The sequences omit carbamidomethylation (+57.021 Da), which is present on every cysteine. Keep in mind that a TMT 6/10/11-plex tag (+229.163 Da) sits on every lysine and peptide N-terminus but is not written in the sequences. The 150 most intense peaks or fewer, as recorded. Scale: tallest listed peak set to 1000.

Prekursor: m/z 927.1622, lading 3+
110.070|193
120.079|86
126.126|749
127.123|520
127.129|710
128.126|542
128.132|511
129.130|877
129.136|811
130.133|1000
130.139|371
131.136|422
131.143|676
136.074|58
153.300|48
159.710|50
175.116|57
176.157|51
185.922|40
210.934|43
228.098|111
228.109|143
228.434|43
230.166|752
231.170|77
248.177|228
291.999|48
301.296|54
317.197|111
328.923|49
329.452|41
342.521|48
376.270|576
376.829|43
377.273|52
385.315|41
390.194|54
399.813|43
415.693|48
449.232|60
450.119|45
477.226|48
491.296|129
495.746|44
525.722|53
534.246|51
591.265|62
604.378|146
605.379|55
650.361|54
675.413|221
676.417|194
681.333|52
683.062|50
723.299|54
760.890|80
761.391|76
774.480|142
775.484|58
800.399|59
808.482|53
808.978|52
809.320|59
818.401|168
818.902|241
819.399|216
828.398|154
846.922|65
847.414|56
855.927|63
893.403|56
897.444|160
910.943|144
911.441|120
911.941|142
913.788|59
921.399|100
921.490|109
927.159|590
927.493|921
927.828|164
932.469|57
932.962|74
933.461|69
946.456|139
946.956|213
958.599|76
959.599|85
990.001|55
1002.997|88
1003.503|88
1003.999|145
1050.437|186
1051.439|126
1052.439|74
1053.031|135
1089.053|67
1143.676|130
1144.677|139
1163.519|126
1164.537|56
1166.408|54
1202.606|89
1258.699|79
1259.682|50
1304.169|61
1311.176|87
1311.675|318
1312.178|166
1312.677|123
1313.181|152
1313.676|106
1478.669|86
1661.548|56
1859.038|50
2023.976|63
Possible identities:
1. SCGGCGLEIKN[+0.9840]GQALVALDK at M+1	90%
Formula: C110[13C]12H207N28[15N]3O37S2
Monoisotopic mass: 2777.5024 Da
Explained intensity: 67%
Cleavages seen: 16 of 19
Source protein: Actin-binding LIM protein 2 (Ablim2, Q8BL65)
Taxon: Mus musculus
Neutral mass: 2778.465 Da (M+1 peak)
Residues whose order the peaks leave open: C5-L7, G12-Q13
Matched peaks:
* 376.27 = y1
* 491.30 = y2
* 604.38 = y3
* 675.41 = y4
* 774.48 = y5
* 958.60 = y7
* 1143.68 = y9
* 1258.70 = y10
* 808.48 = y11(2+)
* 317.20 = b1
* 477.23 = b2
* 534.25 = b3
* 591.27 = b4
* 921.40 = b7
* 1050.44 = b8
* 1163.52 = b9
* 760.89 = b10(2+)
* 818.40 = b11(2+)
* 910.94 = b13(2+)
* 946.46 = b14(2+)
* 1003.00 = b15(2+)
* 449.23 = a2
* 893.40 = a7
* 230.17 = tag ion
* 126.13 = reporter ion
* 127.12 = reporter ion
* 127.13 = reporter ion
* 128.13 = reporter ion
* 128.13 = reporter ion
* 129.13 = reporter ion
* 129.14 = reporter ion
* 130.13 = reporter ion
* 130.14 = reporter ion
* 131.14 = reporter ion
* 131.14 = reporter ion
* 231.17 = tag ion isotope
* 377.27 = y1 isotope
* 605.38 = y3 isotope
* 676.42 = y4 isotope
* 761.39 = b10(2+) isotope
* 775.48 = y5 isotope
* 808.98 = y11(2+) isotope
* 818.90 = b11(2+) isotope
* 819.40 = b11(2+) 2nd isotope
* 911.44 = b13(2+) isotope
* 911.94 = b13(2+) 2nd isotope
* 946.96 = b14(2+) isotope
* 959.60 = y7 isotope
* 1003.50 = b15(2+) isotope
* 1004.00 = b15(2+) 2nd isotope
* 1051.44 = b8 isotope
* 1052.44 = b8 2nd isotope
* 1144.68 = y9 isotope

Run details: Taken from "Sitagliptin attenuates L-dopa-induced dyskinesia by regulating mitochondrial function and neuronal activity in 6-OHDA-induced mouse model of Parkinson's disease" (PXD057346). Biological source: Mus musculus. The proteins had been digested by trypsin. Fragmentation by HCD; spectra measured on Orbitrap Exploris 240.